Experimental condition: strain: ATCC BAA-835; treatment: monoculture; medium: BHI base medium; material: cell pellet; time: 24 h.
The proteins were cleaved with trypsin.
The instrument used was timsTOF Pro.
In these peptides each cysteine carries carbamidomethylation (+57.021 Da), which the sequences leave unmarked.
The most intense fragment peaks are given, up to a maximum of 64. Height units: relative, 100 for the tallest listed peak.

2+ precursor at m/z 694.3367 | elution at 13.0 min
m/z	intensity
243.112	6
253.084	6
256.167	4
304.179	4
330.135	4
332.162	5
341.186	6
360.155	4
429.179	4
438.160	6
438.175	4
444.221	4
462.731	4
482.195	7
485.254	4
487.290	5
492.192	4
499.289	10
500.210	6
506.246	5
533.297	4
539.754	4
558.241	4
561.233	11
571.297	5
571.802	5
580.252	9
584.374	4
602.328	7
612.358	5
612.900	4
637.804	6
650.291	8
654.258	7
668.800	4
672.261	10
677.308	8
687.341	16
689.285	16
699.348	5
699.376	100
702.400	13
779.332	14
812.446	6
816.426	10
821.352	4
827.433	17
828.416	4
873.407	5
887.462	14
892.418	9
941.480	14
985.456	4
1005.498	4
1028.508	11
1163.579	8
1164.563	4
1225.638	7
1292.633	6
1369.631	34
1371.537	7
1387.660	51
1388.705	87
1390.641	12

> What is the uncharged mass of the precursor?
1386.659 Da, obtained as 2 × (m/z − 1.00728).

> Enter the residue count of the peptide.
12 residues.

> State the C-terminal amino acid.
R (arginine).

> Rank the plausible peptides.
  MDLSNQPDAIQR [high, 99%]

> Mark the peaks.
- y4, 487.290
- y5, 602.328
- y6, 699.376
- y7, 827.433
- y8, 941.480
- y9, 1028.508
- y10++, 571.297
- b3, 360.155
- b5, 561.233
- b6, 689.285
- y6-H2O++, 341.186
- y8-NH3++, 462.731
- y9-NH3++, 506.246
- b4-H2O, 429.179
- b6-NH3, 672.261
- a3, 332.162
- precursor, 1387.660
- y10++ isotope, 571.802

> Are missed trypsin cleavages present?
None were missed.

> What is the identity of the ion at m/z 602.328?
m/z 602.328, ion y5, the last 5 residues (DAIQR), charge 1+.

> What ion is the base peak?
m/z 699.376, ion y6, the last 6 residues (PDAIQR), charge 1+.

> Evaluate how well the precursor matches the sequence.
Error +1.9 ppm vs. calculated m/z 694.3354.